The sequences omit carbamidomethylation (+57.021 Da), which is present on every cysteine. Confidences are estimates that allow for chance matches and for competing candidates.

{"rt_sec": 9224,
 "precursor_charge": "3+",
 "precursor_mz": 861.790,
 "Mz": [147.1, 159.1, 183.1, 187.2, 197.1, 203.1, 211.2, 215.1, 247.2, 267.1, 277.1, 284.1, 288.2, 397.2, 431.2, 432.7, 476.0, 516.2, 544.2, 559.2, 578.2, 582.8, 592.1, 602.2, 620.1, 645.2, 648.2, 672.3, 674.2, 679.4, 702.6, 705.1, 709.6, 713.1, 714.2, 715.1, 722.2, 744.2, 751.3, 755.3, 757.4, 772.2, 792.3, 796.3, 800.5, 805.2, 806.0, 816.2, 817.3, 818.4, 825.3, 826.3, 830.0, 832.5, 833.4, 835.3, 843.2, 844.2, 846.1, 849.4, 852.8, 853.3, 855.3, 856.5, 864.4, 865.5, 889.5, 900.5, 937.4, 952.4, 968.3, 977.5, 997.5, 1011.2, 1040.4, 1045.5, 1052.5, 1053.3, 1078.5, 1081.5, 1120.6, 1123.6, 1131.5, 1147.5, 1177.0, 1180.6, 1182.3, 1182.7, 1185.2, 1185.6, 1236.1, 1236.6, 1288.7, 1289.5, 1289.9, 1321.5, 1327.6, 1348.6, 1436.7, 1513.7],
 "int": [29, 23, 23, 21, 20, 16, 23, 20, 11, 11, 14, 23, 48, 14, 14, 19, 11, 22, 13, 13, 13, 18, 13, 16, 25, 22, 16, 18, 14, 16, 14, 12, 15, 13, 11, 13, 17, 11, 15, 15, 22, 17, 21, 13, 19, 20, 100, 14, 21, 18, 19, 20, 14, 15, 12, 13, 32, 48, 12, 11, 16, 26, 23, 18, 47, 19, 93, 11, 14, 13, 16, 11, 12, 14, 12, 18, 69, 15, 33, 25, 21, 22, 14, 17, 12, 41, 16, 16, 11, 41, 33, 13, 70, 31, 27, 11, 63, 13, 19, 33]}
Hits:
* ITECGLEIEHIPITLPFISSWK - 99%
Modified residues: only the fixed ones | Elemental formula: C120H187N27O34S | Calculated mass: 2582.3454 Da | Explained intensity: 25% | Backbone bonds with an ion: 13 of 21 | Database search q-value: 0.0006 | Protein's organism: Mus musculus | Order taken from the database: G5-L6, E7-E9, P12-I13, P16-F17, I18-W21
Peak assignments:
- y11, 1288.7
- y7, 864.4
- y20²⁺, 1185.6
- y9, 1078.5
- y21²⁺, 1236.1
- y11 isotope, 1289.5
- y1, 147.1
- y5, 620.1
- Imm-W, 159.1
- y11²⁺, 645.2
- y19²⁺, 1120.6
- a2, 187.2
- b2, 215.1
- b2-H2O, 197.1
- y7 isotope, 865.5
- b9, 1045.5
- b11²⁺, 648.2
- b10, 1182.7
- b6, 674.2
- y18²⁺, 1040.4
- y8, 977.5

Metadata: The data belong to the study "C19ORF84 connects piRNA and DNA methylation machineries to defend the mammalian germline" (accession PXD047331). Organism(s): Mus musculus. The proteins had been digested by trypsin. Instrument and fragmentation method: Orbitrap Fusion Lumos, HCD. Fragment m/z values are accurate only to about 0.5.